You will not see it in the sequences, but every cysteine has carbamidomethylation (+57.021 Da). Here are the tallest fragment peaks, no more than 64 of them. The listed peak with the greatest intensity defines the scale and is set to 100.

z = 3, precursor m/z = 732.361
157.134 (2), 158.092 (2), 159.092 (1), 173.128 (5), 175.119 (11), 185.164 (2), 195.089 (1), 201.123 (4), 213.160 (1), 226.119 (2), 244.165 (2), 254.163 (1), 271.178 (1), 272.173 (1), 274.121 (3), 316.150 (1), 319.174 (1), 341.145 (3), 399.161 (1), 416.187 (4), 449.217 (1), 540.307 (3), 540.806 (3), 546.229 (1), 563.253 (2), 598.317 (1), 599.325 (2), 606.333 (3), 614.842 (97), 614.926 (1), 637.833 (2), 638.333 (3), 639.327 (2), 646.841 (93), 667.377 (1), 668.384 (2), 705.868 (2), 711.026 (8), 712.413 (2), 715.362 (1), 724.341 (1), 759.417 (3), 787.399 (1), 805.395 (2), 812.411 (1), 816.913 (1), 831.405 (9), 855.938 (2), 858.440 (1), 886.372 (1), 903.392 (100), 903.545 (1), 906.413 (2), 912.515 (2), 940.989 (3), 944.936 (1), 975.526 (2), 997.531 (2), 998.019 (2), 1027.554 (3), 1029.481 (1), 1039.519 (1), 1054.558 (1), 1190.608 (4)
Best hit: SGRDFPQDPREQLYM[+15.9949]AIR, probability 0.90
Modifications: oxidation on M15; Elemental formula: C94H147N29O30S; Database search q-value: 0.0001; Observed mass: 2194.061 Da
Identified fragments:
m/z 175.119: y1 +R
m/z 1039.519: y8
m/z 598.317: y9(2+) +R
m/z 646.841: y10(2+) +P
m/z 816.913: y13(2+) +PQD
m/z 416.187: b4
m/z 563.253: b5 +F
m/z 903.392: b8 +PQD
m/z 158.092: y1-NH3
m/z 271.178: y2-NH3
m/z 975.526: y8-CH4SO
m/z 614.842: y10-CH4SO(2+)
m/z 637.833: y10-H2O(2+)
m/z 638.333: y10-NH3(2+)
m/z 399.161: b4-NH3
m/z 546.229: b5-NH3
m/z 886.372: b8-NH3
m/z 711.026: precursor-CH4SO(3+)
m/z 226.119: internal PQ
m/z 341.145: internal PQD

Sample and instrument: The sample analysed here came from Moorella thermoacetica ATCC 39073. Sample details: strain: ATCC 39073; material: spores; treatment: sporulation at 55 °C; medium: meat liver agar; extract: total spore protein extract. Proteins were digested with trypsin. Instrument: Exactive Plus, HCD.